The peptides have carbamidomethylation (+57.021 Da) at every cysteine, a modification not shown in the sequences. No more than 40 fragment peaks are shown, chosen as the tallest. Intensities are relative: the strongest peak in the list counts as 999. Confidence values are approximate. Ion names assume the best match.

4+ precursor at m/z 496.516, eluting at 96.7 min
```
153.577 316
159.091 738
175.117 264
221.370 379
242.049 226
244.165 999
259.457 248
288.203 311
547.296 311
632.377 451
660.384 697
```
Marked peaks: W immonium 159.091 | y2 244.165 | b6 547.296 | y6 632.377 | b7 660.384
Shortlist:
1. GHAAPLLYAAWAEAGLFPK 60%
2. another sequence or form 40%
Neutral mass: 1982.035 Da

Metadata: organism=Nitrospira moscoviensis. Recorded for this sample: run type: fraction series; strain: M-1; genome: NZ_CP011801.1; material: cells; medium: NOB mineral salts medium with nitrite; setting: membrane bioreactor, steady state; extract: soluble protein fraction, high pH reversed-phase fractionated; fraction: high pH fraction 8. Protein cleavage by trypsin. The instrument was Q Exactive.